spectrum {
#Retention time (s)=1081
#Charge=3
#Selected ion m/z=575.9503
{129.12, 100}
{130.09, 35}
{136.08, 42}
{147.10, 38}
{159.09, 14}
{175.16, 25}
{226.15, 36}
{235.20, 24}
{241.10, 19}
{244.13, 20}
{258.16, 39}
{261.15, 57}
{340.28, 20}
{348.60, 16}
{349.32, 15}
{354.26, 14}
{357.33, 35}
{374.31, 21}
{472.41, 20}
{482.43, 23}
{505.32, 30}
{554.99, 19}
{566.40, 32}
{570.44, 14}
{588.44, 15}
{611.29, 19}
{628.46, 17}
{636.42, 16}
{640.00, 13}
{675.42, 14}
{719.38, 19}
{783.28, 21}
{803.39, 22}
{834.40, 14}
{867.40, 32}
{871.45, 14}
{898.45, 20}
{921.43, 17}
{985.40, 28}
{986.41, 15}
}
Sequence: KNKEQLSDM(ox)MMINK, probability 80% or KNKEQLSDMM(ox)MINK, probability 15%
The site of the modification is ambiguous.
Species: Homo sapiens
Labelled peaks for the first candidate:
y1-H2O: 129.12
y1: 147.10
b2-NH3: 226.15
y2-NH3: 244.13
y2: 261.15
b3-NH3: 354.26
y3: 374.31
b8++: 472.41
y4: 505.32
b10++ or b5-NH3: 611.29
b5: 628.46
y5: 636.42
y6: 783.28
y7: 898.45
y8: 985.40
y8 iso1: 986.41

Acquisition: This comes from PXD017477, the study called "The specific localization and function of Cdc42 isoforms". Biological source: Homo sapiens. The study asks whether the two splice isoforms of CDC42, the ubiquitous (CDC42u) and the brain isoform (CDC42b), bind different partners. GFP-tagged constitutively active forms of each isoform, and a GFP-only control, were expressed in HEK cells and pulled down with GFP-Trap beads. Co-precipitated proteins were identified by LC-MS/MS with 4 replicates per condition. Recorded for this sample: strain: HEK; material: cell lysate; extract: GFP-Trap immunoprecipitation, on-bead trypsin/LysC digest; time: 2 days after transfection. Protein digestion was performed with trypsin. Instrument used: Orbitrap Fusion. Fragmentation used: HCD. Fragment tolerance: 0.5 m/z.